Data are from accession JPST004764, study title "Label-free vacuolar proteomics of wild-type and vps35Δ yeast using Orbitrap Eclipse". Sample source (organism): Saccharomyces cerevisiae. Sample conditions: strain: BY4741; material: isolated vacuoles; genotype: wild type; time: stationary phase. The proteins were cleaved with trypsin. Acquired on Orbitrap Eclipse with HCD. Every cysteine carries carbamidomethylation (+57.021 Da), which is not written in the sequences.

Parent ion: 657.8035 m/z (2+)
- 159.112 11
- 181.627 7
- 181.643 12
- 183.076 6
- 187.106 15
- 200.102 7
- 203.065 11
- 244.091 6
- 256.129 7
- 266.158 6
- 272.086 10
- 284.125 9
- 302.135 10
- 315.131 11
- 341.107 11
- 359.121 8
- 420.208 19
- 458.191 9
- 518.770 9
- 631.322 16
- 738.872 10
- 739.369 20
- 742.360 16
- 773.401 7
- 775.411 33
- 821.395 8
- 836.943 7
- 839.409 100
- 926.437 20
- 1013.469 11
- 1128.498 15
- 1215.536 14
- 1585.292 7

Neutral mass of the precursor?
Neutral mass = 2 × (m/z − 1.00728) = 1313.592 Da.

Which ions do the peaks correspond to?
mz,ion
742.360,y6
839.409,y7 +P
420.208,y7++
926.437,y8 +S
1013.469,y9 +S
1128.498,y10 +D
1215.536,y11 +S
187.106,b2 +VS
302.135,b3 +D
775.411,y7-CH4SO
284.125,b3-H2O
458.191,b5-H2O
159.112,a2
203.065,SD internal

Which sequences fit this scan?
- VSDSSPPFM[Oxidation]FGK: high, 99%

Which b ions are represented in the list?
b2 and b3.

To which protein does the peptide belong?
Fatty aldehyde dehydrogenase HFD1 (HFD1, Q04458), residues 110 to 121.

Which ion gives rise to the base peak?
That peak, m/z 839.409, is y7: the last 7 residues (PPFMFGK), charge 1+.

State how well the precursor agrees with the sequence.
Using the theoretical m/z of 657.8054, one obtains an error of -2.8 ppm.